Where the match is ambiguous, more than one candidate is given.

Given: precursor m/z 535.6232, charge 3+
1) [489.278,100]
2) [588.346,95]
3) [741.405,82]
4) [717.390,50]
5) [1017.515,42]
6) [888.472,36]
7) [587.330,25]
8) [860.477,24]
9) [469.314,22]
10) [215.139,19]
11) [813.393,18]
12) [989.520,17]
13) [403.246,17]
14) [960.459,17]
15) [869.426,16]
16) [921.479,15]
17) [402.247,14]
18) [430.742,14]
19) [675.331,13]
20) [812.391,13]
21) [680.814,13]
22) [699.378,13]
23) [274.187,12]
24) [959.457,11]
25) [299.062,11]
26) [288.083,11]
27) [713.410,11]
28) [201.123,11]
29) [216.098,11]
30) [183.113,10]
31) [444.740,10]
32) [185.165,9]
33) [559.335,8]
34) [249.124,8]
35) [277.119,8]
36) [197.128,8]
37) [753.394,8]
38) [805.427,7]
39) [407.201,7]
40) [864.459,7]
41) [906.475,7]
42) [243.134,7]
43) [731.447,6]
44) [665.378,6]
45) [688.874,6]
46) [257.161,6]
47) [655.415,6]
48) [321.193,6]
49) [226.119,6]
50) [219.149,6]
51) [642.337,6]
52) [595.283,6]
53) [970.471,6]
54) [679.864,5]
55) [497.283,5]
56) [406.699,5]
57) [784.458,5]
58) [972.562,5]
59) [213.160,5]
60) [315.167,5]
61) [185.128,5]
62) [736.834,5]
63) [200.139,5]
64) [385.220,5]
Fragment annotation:
ion	m/z
y2 +VR	274.187
y3 +Q	402.247
y4 +S	489.278
y5 +V	588.346
y6 +E	717.390
y7 +F	864.459
y8 +G	921.479
y12^2	679.864
y13^2 +F	753.394
b3 +VFR	403.246
b5 +PS	587.330
b7 +PG	741.405
b8 +F	888.472
b8^2	444.740
b9 +E	1017.515
y2-NH3	257.161
y3-NH3	385.220
y6-H2O	699.378
a2	219.149
a5	559.335
a7	713.410
a8	860.477
a9	989.520
internal SQ	216.098
internal FE-CO	249.124
internal FE	277.119
internal VSQ	315.167
Peptide matches:
* VFRPSPGFEVSQVR (prob. 99%)
Chemical formula: C73H113N21O20
Error: +0.4 ppm
Bonds covered: 11 of 13
From protein: N-(5'-phosphoribosyl)anthranilate isomerase (trpF, Q8KEH1)
Residues: 103-116
Taxon: Chlorobaculum tepidum
Order taken from the database: P4-S5, V13-R14

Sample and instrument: The sample was prepared from Chlorobaculum tepidum TLS. Experimental condition: material: whole cell lysate; time: 40 hours post incubation. Cleaved with trypsin. Fragment ions were generated by HCD.